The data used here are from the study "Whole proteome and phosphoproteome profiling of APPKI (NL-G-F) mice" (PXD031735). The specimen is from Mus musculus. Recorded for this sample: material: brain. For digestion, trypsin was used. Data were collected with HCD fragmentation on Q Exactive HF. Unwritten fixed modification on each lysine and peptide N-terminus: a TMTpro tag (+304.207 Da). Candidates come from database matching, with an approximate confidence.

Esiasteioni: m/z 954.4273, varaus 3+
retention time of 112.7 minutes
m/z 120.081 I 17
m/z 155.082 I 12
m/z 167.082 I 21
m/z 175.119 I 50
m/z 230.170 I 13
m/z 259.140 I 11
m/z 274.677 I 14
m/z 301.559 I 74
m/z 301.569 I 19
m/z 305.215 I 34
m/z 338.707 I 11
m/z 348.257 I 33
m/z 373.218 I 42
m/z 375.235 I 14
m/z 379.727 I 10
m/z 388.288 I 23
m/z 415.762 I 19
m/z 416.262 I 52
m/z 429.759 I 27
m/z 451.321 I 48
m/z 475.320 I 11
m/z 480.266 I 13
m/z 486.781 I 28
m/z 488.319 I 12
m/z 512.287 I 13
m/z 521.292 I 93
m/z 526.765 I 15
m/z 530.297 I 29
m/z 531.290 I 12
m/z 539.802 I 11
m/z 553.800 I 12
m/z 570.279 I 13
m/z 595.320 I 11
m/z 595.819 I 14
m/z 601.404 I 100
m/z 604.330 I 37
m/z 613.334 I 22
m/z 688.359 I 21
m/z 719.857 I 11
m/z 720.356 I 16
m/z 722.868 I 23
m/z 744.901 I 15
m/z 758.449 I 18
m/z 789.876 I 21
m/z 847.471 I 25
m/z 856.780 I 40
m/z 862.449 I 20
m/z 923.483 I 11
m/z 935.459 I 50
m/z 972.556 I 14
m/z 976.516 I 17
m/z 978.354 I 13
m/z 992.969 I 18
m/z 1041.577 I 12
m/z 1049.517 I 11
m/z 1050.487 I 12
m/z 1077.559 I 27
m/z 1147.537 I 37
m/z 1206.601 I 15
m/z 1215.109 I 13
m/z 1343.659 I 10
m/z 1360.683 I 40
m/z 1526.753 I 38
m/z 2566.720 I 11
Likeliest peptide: SRQS[+79.9663]LNS[+79.9663]PS[+79.9663]PGETEMDLLVTR
Conf.: 98%
Could also be: none found
Modifications: phosphorylation on S4, phosphorylation on S7 and phosphorylation on S9
Elemental formula: C103[13C]7H189N30[15N]2O48P3S
Theoretical neutral mass: 2860.2441 Da
Mass error: +5.6 ppm
Bonds covered: 11 of 20
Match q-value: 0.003
Order not fixed by the main ion series: S1-R2, S4-S9, P10-G11, M15-D16, V19-T20
Annotated peaks: 175.12 [y1]; 375.24 [y3]; 488.32 [y4]; 601.40 [y5]; 847.47 [y7]; 976.52 [y8]; 1077.56 [y9]; 1206.60 [y10]; 1360.68 [y12]; 274.68 [b2^2+]; 338.71 [b3^2+]; 259.14 [y2-NH3]; 1343.66 [y12-NH3]; 1526.75 [y14-H3PO4]; 373.22 [b4-H3PO4^2+]; 429.76 [b5-H3PO4^2+]; 972.56 [b6-H3PO4]; 486.78 [b6-H3PO4^2+]; 526.77 [b6-H2O^2+]; 570.28 [b7-H3PO4^2+]; 305.22 [tag ion]